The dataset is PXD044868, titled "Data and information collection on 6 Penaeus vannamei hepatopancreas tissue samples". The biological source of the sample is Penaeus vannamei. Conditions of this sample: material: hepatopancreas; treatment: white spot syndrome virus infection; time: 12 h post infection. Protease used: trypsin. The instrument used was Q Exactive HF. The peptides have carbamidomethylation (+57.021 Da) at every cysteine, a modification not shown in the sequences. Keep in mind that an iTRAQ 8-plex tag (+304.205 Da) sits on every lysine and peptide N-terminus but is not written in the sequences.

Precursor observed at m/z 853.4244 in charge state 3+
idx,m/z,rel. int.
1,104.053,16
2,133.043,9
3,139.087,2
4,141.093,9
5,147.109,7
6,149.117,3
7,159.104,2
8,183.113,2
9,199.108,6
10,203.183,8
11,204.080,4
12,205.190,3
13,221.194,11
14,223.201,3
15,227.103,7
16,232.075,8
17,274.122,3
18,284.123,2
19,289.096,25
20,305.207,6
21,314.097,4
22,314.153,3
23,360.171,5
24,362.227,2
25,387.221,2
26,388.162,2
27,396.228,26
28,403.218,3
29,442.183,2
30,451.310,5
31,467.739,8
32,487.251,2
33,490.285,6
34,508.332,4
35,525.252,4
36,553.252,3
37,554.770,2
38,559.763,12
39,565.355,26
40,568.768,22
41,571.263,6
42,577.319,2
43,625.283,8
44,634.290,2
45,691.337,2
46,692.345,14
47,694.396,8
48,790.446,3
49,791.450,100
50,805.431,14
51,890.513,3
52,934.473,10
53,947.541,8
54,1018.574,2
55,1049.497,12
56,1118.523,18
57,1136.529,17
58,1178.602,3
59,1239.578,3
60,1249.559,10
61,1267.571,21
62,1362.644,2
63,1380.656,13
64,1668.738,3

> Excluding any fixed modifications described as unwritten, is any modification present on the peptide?
No, nothing to report.

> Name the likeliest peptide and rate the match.
GQSDIEDSMICAGVPEGGK
Posterior probability: 0.99

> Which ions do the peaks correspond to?
104.053  immonium M
133.043  immonium C(cam)
204.080  int(CA-CO)
227.103  int(PE)
232.075  int(CA)
284.123  int(PEG)
289.096  int(CAG)
305.207  cleaved tag
362.227  b1
387.221  y5-H2O++
388.162  int(CAGV)
396.228  y5++
451.310  y1
490.285  b2
508.332  y2
565.355  y3
577.319  b3
692.345  b4
694.396  y4
791.450  y5
805.431  b5
890.513  y6
934.473  b6
947.541  y7
1018.574  y8
1049.497  b7
1118.523  b8-H2O
1136.529  b8
1178.602  y9
1239.578  a9
1249.559  b9-H2O
1267.571  b9
1362.644  b10-H2O
1380.656  b10
1668.738  b13

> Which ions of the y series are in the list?
y1, y2, y3, y4, y5, y6, y7, y8 and y9.

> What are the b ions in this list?
b1, b2, b3, b4, b5, b6, b7, b8, b9, b10 and b13.